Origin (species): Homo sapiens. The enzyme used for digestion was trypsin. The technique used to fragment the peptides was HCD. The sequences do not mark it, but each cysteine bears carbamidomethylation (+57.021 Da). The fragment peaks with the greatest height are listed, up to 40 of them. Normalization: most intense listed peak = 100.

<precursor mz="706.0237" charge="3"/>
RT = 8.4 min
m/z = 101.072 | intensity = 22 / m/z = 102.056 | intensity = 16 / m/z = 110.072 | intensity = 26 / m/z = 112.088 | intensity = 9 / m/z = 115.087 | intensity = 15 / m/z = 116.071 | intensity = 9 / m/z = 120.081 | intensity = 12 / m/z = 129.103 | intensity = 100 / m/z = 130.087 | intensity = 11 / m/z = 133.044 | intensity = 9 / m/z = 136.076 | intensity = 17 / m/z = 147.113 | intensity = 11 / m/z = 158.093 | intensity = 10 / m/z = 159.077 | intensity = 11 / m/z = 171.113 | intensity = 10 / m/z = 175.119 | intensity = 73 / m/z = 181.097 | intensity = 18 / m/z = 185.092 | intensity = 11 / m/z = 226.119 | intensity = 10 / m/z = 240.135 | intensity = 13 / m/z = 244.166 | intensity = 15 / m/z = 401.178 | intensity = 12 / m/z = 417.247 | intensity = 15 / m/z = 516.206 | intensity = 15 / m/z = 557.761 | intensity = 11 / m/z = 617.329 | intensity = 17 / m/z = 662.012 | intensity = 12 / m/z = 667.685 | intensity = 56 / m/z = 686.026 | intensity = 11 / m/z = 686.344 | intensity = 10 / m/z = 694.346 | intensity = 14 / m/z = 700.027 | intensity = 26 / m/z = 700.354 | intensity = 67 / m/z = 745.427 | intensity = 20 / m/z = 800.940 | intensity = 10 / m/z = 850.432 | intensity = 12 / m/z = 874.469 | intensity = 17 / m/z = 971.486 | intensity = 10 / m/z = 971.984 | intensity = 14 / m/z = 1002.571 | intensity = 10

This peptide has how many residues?
17 residues in total.

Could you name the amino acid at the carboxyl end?
Arginine, i.e. R.

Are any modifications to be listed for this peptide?
Modifications to report: none.

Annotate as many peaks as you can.
Imm-E = 102.056, Imm-R-17 = 112.088, y1-17 = 158.093, y1 = 175.119, b3 = 401.178, y3 = 417.247, b4 = 516.206, b9^2 = 557.761, y5 = 617.329, y16^3 = 667.685, parent-18^3 = 700.027, parent-17^3 = 700.354, y6 = 745.427, y13^2 = 800.940, b14^2 = 850.432, y7 = 874.469, b16^2 = 971.486, b16^2 iso1 = 971.984, y8 = 1002.571

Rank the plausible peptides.
#1 DREDREALEKEKAEIER 99%